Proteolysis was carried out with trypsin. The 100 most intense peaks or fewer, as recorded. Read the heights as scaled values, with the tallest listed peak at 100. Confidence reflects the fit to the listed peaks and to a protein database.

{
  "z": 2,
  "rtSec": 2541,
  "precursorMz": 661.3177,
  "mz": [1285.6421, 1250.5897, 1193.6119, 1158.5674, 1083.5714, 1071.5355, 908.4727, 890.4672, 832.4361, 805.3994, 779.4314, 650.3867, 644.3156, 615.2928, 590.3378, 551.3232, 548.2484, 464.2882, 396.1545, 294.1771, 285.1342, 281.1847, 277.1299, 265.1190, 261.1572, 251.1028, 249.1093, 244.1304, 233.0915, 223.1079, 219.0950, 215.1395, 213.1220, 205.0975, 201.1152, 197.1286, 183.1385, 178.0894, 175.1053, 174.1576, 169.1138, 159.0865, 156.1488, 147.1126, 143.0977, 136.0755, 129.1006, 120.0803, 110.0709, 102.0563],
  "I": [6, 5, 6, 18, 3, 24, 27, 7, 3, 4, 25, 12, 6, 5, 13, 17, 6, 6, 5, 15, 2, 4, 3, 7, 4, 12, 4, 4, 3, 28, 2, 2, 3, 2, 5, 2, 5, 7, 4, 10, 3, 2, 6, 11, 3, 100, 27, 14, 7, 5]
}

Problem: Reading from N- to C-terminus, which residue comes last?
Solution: K (lysine).

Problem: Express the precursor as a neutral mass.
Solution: Taking the proton mass 1.00728 off the m/z and then multiplying by 2 gives 1320.621 Da.

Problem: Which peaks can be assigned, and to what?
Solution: 102.0563 (immonium E), 120.0803 (immonium F), 129.1006 (y1-H2O), 136.0755 (immonium Y), 147.1126 (y1), 223.1079 (a2), 233.0915 (b2-H2O), 244.1304 (int. VSG), 251.1028 (b2), 396.1545 (b3-H2O), 464.2882 (y4), 551.3232 (y5), 650.3867 (y6), 779.4314 (y7), 890.4672 (y8-H2O), 908.4727 (y8), 1071.5355 (y9), 1158.5674 (y10)

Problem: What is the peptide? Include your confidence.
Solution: YSYEEVSGIFK
Estimated probability: 0.99

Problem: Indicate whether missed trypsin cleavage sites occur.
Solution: No.

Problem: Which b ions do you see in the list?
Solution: b2.

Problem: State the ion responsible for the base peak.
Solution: The peak at m/z 136.0755 is assigned to immonium Y, which represents the immonium ion of tyrosine.

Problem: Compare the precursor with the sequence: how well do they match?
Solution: The calculated value is m/z 661.3192, and the resulting error is -2.2 ppm.